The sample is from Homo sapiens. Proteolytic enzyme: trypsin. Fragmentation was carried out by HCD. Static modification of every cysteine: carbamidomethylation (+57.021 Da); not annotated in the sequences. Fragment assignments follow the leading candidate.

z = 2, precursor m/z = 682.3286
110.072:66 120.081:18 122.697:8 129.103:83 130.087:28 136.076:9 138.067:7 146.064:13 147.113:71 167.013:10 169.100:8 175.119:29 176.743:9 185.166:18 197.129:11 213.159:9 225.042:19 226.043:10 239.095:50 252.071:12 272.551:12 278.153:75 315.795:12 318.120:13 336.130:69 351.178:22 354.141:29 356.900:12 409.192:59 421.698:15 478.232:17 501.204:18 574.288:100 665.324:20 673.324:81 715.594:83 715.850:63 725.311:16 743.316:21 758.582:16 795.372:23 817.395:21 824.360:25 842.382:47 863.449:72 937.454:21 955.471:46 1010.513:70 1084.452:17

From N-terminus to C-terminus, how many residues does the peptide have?
A total of 11 residues.

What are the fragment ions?
- 147.113: y(1)
- 278.153: y(2)
- 409.192: y(3)
- 863.449: y(7)
- 1010.513: y(8)
- 574.288: y(9)(2+)
- 354.141: b(3)
- 501.204: b(4)
- 743.316: b(6)
- 842.382: b(7)
- 421.698: b(7)(2+)
- 955.471: b(8)
- 478.232: b(8)(2+)
- 129.103: y(1)-H2O
- 130.087: y(1)-NH3
- 336.130: b(3)-H2O
- 725.311: b(6)-H2O
- 824.360: b(7)-H2O
- 937.454: b(8)-H2O
- 673.324: p-H2O(2+)
- 185.166: int VI-CO
- 213.159: int VI
- 110.072: Imm-H
- 120.081: Imm-F

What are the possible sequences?
ESHFNQVIMMK
Match probability: 99%
Other candidates: -

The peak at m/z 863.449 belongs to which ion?
The ion at m/z 863.449 is y(7), corresponding to the last 7 residues (NQVIMMK), charge 1+.